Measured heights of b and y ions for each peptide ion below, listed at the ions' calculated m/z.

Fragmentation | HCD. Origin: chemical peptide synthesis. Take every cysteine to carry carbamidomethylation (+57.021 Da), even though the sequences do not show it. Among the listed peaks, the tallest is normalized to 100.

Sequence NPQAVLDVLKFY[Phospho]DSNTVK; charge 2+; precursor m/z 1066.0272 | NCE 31
147.113 17 y1
246.181 16 y2
340.162 60 b3
347.229 19 y3
411.199 100 b4
510.267 93 b5
548.304 50 y5
623.351 27 b6
738.378 43 b7
837.446 43 b8
896.450 27 y15(2+)
906.360 28 y7
943.440 16 b16(2+)
950.531 15 b9
960.479 46 y16(2+)
1009.006 98 y17(2+)
1053.429 52 y8
1181.524 51 y9
1294.608 38 y10
1393.676 41 y11
1508.703 36 y12

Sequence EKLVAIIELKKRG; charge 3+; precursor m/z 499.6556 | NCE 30
232.140 3 y2
244.669 1 y4(2+)
258.145 6 b2
271.171 2 b5(2+)
301.211 13 y5(2+)
360.235 12 y3
365.732 6 y6(2+)
371.229 10 b3
422.274 21 y7(2+)
478.816 22 y8(2+)
488.330 16 y4
514.335 89 y9(2+)
541.334 2 b5
563.869 77 y10(2+)
601.414 20 y5
620.411 100 y11(2+)
654.419 4 b6
684.458 2 y12(2+)
730.457 28 y6
843.541 21 y7
896.545 1 b8
956.625 4 y8
1027.662 10 y9

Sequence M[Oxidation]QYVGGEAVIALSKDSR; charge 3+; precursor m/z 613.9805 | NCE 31
175.119 17 y1
262.151 63 y2
276.101 58 b2
296.656 4 y5(2+)
353.198 6 y6(2+)
377.178 10 y3
388.717 13 y7(2+)
439.165 49 b3
445.259 19 y8(2+)
494.793 10 y9(2+)
505.273 14 y4
530.311 10 y10(2+)
538.233 8 b4
592.305 61 y5
594.833 5 y11(2+)
623.344 13 y12(2+)
651.854 91 y13(2+)
701.388 56 y14(2+)
705.389 53 y6
776.426 100 y7
781.319 9 b7
782.920 39 y15(2+)
789.895 3 b15(2+)
889.510 88 y8
951.424 12 b9
988.579 23 y9
1059.616 15 y10
1188.658 3 y11
1245.680 3 y12
1302.701 18 y13
1401.770 3 y14

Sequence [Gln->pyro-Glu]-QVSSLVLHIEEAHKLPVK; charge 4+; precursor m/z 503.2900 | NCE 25
147.113 2 y1
211.108 15 b2
298.140 10 b3
385.172 3 b4
396.758 3 y7(2+)
434.251 6 y11(3+)
471.945 17 y12(3+)
498.256 2 b5
504.968 52 y13(3+)
525.801 1 y9(2+)
542.663 49 y14(3+)
571.673 55 y15(3+)
582.343 4 y10(2+)
597.324 1 b6
600.684 100 y16(3+)
650.872 5 y11(2+)
707.414 6 y12(2+)
756.948 4 y13(2+)
813.490 1 y14(2+)

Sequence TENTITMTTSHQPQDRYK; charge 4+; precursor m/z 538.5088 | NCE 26
231.098 42 b2
233.642 1 y3(2+)
345.140 7 b3
403.711 4 y6(2+)
420.542 3 y10(3+)
446.188 20 b4
454.225 8 y11(3+)
466.277 3 y3
497.905 9 y12(3+)
531.588 17 y13(3+)
536.270 9 y8(2+)
559.272 6 b5
569.282 11 y14(3+)
579.786 16 y9(2+)
602.965 5 y15(3+)
630.310 39 y10(2+)
640.979 19 y16(3+)
660.320 7 b6
680.834 78 y11(2+)
683.993 1 y17(3+)
746.354 56 y12(2+)
796.878 100 y13(2+)
806.416 13 y6
853.420 28 y14(2+)
903.944 4 y15(2+)
934.474 3 y7